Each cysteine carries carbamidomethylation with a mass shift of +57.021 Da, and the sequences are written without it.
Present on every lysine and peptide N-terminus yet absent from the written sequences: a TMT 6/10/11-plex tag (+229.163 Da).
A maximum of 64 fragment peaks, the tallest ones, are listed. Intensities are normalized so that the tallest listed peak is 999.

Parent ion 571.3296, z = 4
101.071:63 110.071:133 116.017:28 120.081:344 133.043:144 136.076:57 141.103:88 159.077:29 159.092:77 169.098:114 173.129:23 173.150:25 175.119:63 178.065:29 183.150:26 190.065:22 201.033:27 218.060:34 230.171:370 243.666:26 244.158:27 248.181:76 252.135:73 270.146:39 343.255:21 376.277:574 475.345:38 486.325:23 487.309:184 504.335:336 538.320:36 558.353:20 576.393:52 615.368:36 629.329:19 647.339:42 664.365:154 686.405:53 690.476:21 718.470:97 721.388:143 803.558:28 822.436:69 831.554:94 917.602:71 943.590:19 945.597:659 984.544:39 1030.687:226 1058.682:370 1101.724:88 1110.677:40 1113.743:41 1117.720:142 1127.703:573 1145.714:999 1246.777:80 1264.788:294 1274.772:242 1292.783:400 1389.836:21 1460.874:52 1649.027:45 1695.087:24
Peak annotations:
| m/z | ion |
|---|---|
| 376.277 | y1 |
| 504.335 | y2 |
| 664.365 | y3 |
| 721.388 | y4 |
| 822.436 | y5 |
| 718.470 | b2 |
| 831.554 | b3 |
| 945.597 | b4 |
| 1058.682 | b5 |
| 1145.714 | b6 |
| 1292.783 | b7 |
| 1389.836 | b8 |
| 1460.874 | b9 |
| 486.325 | y2-H2O |
| 487.309 | y2-NH3 |
| 244.158 | y2-NH3^2 |
| 647.339 | y3-NH3 |
| 1127.703 | b6-H2O |
| 1274.772 | b7-H2O |
| 690.476 | a2 |
| 803.558 | a3 |
| 917.602 | a4 |
| 1030.687 | a5 |
| 1117.720 | a6 |
| 1264.788 | a7 |
| 141.103 | int. PA-CO |
| 159.077 | int. TG |
| 169.098 | int. PA |
| 190.065 | int. GC-CO |
| 218.060 | int. GC |
| 252.135 | int. PAT-H2O |
| 270.146 | int. PAT |
| 101.071 | imm Q |
| 120.081 | imm F |
| 133.043 | imm C(cam) |
| 230.171 | intact tag |
Match: MKLNISFPATGCQK (almost certain, 99%)
PTMs: only the fixed ones; Formula: C93[13C]12H175N22[15N]3O26S2; Calculated monoisotopic mass: 2281.2895 Da; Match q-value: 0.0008; Observed mass: 2281.289 Da; Residues whose order the peaks leave open: M1-K2

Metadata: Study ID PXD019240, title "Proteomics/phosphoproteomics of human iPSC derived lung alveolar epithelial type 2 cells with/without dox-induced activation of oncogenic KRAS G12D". The sample was taken from Homo sapiens. The sample: strain: iPSC line with NKX2-1 GFP and SFTPC tdTomato reporters; material: iPSC-derived alveolar epithelial type 2 cells; genotype: doxycycline-inducible KRAS G12D in AAVS1; extract: whole proteome; tmt mix: doxycycline vs vehicle. Proteins were cut into peptides with trypsin. Instrument = Q Exactive HF-X. Processing: isotope clusters collapsed and converted to charge 1; other peaks left as measured.